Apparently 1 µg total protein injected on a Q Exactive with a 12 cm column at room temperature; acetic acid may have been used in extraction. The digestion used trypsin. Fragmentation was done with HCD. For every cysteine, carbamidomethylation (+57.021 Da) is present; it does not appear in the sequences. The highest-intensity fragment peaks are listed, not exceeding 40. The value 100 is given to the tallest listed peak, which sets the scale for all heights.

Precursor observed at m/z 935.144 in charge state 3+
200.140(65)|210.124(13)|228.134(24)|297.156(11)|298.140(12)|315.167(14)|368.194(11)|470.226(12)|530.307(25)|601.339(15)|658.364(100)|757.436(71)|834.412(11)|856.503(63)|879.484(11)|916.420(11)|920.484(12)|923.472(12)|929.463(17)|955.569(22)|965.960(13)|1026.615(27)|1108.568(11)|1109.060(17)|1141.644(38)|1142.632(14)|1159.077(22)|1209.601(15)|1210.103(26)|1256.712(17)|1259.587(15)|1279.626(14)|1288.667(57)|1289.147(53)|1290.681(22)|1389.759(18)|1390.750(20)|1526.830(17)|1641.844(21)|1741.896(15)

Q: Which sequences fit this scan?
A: QVSATTNFDVVDHTFDAVVVGAGGAGLR (0.99)

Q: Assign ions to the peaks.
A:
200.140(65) [a2]|210.124(13) [b2-H2O]|228.134(24) [b2]|297.156(11) [b3-H2O]|298.140(12) [b3-NH3]|315.167(14) [b3]|368.194(11) [b4-H2O]|470.226(12) [b5-NH3]|530.307(25) [y6]|601.339(15) [y7]|658.364(100) [y8]|757.436(71) [y9]|834.412(11) [?]|856.503(63) [y10]|879.484(11) [?]|916.420(11) [b17-NH3++]|920.484(12) [y19++]|923.472(12) [?]|929.463(17) [precursor-NH3+++]|955.569(22) [y11]|965.960(13) [b18-NH3++]|1026.615(27) [y12]|1108.568(11) [y22++]|1109.060(17) [y22++ 13C]|1141.644(38) [y13]|1142.632(14) [?]|1159.077(22) [y23++]|1209.601(15) [y24++]|1210.103(26) [y24++ 13C]|1256.712(17) [?]|1259.587(15) [b12-H2O]|1279.626(14) [y26-H2O++]|1288.667(57) [?]|1289.147(53) [?]|1290.681(22) [?]|1389.759(18) [y15]|1390.750(20) [?]|1526.830(17) [y16]|1641.844(21) [y17]|1741.896(15) [?]

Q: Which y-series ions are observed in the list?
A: y6, y7, y8, y9, y10, y11, y12, y13, y15, y16, y17, y19, y22, y23 and y24.